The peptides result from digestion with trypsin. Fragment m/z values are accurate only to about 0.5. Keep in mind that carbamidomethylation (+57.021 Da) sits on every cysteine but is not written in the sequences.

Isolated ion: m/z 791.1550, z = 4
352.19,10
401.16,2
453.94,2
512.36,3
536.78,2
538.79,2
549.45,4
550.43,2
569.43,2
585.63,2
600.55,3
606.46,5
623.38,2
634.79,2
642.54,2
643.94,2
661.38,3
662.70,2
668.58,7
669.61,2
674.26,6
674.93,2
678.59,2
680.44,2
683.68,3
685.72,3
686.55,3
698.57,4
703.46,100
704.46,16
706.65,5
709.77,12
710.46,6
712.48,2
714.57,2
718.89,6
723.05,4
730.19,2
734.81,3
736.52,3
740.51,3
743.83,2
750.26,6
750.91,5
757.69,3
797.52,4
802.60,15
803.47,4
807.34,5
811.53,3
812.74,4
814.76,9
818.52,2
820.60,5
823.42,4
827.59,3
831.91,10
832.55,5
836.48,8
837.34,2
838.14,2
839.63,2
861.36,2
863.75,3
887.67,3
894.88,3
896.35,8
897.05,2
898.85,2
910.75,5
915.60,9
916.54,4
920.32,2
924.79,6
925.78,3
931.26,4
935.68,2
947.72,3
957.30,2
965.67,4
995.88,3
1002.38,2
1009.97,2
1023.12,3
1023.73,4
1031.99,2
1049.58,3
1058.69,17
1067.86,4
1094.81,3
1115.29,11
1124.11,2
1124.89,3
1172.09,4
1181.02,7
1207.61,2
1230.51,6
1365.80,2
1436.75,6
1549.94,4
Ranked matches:
1. YIDSEDIENQGTALLEGVDAILVPGGFGLR: near certain
Chemical formula: C140H221N35O48 | Precursor error: -0.6 ppm | Bonds covered: 11 of 29 | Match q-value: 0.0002 | Neutral mass: 3160.591 Da
Interpreted peaks: 549.45: y5, 606.46: y6 +G, 703.46: y7 +P, 352.19: y7++, 802.60: y8 +V, 915.60: y9 +L, 863.75: y17++, 836.48: b7, 1207.61: b10 +ENQ, 1365.80: b12 +GT, 1436.75: b13 +A, 1549.94: b14 +L, 831.91: b15++ +L, 1124.11: b21++, 1058.69: b20-H2O++, 1115.29: b21-H2O++, 704.46: y7 13C, 803.47: y8 13C, 837.34: b7 13C, 916.54: y9 13C